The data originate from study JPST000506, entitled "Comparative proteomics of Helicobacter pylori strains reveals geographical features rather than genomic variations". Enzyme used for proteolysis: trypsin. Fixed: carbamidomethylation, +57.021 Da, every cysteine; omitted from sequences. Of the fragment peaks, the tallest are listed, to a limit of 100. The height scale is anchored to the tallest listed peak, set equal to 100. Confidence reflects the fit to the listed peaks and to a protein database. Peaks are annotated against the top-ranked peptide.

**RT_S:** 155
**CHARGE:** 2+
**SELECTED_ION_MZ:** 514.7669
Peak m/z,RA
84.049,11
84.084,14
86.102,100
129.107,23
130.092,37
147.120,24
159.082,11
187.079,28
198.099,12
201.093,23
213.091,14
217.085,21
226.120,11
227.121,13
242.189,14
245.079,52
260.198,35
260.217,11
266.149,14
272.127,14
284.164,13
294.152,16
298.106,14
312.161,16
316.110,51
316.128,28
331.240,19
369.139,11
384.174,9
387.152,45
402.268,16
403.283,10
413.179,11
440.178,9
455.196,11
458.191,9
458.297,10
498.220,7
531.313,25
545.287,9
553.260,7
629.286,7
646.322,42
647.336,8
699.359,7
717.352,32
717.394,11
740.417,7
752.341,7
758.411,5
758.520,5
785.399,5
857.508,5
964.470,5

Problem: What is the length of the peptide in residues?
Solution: It contains 10 residues.

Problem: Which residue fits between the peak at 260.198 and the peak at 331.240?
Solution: The gap comes to 71.042. The residue that fits is alanine (A), residue mass 71.037.

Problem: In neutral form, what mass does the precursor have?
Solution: Taking the proton mass 1.00728 off the m/z and then multiplying by 2 gives 1027.519 Da.

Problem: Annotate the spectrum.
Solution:
  316.11 ADE internal
  387.15 ADEA internal
  646.32 y6
  260.20 y2
  531.31 y5
  331.24 y3
  402.27 y4
  294.15 b3-H2O
  312.16 b3
  84.08 immonium K-NH3
  242.19 y2-H2O
  272.13 EAA internal
  298.11 ADE-H2O internal
  284.16 a3
  717.39 y7
  647.34 y6 M+1
  699.36 y7-H2O
  498.22 b5

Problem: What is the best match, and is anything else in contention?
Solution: [-17.0265]-QSIADEAALK, secure, 99%

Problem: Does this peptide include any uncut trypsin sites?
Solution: No.

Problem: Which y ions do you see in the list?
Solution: y2, y3, y4, y5, y6 and y7.

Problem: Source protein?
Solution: NADH dehydrogenase (AA973_05740, A0A1A9H9N8, Helicobacter pylori), residues 449 to 458.